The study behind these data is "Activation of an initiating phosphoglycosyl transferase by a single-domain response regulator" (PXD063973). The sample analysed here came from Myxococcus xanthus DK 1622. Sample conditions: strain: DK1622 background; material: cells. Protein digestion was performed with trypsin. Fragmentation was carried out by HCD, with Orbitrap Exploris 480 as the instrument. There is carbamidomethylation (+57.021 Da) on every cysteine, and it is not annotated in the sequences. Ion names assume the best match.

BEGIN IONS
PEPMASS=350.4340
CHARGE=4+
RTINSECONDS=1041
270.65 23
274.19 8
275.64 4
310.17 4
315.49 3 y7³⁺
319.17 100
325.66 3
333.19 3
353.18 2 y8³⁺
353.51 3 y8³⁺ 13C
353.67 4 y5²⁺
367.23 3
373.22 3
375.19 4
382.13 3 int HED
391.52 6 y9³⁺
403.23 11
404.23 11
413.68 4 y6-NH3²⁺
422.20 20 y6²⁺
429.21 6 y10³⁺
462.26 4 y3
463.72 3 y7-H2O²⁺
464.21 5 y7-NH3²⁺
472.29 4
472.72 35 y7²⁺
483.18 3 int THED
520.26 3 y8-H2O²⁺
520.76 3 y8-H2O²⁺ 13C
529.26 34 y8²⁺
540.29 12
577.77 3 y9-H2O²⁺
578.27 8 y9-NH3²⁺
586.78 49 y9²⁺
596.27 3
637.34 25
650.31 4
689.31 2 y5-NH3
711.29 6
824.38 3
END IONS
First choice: ILDLTHEDMRR (99%)
Mods: none; Intensity explained: 47%; Bond coverage: 7 of 10; Source protein: Glyceraldehyde-3-phosphate dehydrogenase (gapA, Q1D8J1); Position in protein: 188-198; Taxon: Myxococcus xanthus; Residues the ladder does not order: E7-D8, M9-R11